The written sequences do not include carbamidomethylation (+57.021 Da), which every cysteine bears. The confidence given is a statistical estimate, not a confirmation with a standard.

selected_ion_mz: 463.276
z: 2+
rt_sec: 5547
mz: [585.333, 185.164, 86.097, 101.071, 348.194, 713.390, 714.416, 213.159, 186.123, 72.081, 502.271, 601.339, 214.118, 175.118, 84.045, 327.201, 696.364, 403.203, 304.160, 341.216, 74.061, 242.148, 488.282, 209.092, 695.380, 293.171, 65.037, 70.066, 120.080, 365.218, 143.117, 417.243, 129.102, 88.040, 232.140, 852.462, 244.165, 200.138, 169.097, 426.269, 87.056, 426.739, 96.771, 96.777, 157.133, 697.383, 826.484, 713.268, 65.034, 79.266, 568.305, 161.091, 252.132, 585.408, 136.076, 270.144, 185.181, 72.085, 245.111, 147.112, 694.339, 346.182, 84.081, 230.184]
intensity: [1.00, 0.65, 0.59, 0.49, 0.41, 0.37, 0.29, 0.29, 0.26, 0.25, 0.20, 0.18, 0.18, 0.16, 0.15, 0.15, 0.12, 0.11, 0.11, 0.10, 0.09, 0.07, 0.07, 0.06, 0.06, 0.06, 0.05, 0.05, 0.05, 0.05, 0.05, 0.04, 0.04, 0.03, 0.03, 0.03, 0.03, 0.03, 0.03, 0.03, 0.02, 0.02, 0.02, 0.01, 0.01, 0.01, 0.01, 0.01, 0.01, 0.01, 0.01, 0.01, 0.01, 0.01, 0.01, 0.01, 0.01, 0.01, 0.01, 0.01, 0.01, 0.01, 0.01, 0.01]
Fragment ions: y1 +R at 175.118, y2 +E at 304.160, y3 +L at 417.243, y4 +A at 488.282, y5 +P at 585.333, y5++ at 293.171, y6 +Q at 713.390, b2 +VI at 213.159, b3 +Q at 341.216, y5-NH3 at 568.305, y6-H2O at 695.380, y6-NH3 at 696.364, y6-H2O++ at 348.194, a2 at 185.164, PA internal at 169.097, IQ internal at 242.148, Imm-P at 70.066, Imm-V at 72.081, Imm-E-H2O at 84.045, Imm-L/I at 86.097, Imm-Q at 101.071
Peptide call: VIQPALER (prob. 99%)
Modifications: none
Elemental formula: C41H72N12O12
Theoretical neutral mass: 924.5393 Da
Intensity explained: 69%
Bond coverage: 6 of 7
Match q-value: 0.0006
Observed mass: 924.537 Da
Residues the ladder does not order: V1-I2

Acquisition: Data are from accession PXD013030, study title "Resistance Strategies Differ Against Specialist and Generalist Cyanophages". The sample: organism: Synechococcus; treatment: cyanophage infection. For digestion, trypsin was used. The instrument was Q Exactive, and the fragmentation method was HCD.